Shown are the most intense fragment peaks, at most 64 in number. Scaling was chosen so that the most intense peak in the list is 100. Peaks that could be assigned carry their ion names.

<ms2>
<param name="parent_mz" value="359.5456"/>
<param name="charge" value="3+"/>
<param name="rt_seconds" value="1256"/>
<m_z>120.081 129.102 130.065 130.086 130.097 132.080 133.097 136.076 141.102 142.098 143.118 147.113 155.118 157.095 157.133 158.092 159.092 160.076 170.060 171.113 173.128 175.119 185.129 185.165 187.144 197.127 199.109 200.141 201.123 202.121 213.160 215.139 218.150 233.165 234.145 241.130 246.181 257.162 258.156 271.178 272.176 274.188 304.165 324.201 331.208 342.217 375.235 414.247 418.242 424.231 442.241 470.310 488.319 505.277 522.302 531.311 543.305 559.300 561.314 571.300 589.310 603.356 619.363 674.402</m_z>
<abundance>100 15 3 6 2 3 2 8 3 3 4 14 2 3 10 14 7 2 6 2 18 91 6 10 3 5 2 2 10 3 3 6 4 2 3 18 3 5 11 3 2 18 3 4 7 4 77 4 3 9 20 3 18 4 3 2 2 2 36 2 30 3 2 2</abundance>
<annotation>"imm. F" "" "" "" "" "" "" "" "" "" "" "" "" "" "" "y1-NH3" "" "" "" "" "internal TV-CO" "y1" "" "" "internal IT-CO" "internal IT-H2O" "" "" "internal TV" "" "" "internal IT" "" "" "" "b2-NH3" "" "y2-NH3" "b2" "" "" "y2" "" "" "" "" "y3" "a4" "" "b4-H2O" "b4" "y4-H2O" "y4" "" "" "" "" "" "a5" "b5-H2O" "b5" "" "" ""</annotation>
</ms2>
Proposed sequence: TRPSFITVR (prob. 99%)
Molecular formula: C48H81N15O13
Theoretical neutral mass: 1075.6138 Da
Matched intensity: 74%
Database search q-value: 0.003
Precursor neutral mass: 1075.615 Da
Order taken from the database: T1-R2, P3-S4

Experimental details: The proteins were cleaved with trypsin. MS/MS on Q Exactive HF, fragmentation by HCD.